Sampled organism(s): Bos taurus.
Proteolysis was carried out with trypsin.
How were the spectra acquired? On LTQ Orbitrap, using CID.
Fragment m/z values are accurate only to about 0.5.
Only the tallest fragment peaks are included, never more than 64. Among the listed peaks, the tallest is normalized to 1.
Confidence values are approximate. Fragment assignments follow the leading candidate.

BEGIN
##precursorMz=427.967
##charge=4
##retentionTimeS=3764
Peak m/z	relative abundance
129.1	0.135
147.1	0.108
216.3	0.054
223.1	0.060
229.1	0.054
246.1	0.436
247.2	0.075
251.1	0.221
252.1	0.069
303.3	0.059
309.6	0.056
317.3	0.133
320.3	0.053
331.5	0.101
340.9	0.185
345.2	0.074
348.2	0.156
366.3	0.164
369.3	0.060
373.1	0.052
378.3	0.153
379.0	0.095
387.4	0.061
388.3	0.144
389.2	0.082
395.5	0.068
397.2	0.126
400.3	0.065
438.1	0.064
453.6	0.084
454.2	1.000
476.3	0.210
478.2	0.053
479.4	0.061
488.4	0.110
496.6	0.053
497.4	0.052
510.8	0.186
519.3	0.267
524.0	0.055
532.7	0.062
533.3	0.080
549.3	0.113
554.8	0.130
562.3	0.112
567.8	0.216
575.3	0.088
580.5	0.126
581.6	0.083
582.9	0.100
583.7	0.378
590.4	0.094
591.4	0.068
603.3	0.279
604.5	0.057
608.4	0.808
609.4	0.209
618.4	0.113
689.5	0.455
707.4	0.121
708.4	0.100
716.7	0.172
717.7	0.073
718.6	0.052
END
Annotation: 147.1 is y1; 476.3 is y4; 575.3 is y5; 689.5 is y6; 580.5 is b5; 397.2 is b7++; 454.2 is b8++; 510.8 is b9++; 567.8 is b10++; 562.3 is b5-H2O; 608.4 is b11-H2O++; 388.3 is b7-H2O++ or y3-NH3
Matches:
  HHAAYVNNLNVAEEK (confident, 99%)
Modified residues: none | Molecular formula: C74H113N23O24 | Monoisotopic mass: 1707.8329 Da | Backbone bonds with an ion: 7 of 14 | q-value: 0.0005 | Protein match: Superoxide dismutase [Mn], mitochondrial (SOD2, P41976) | Species: Bos taurus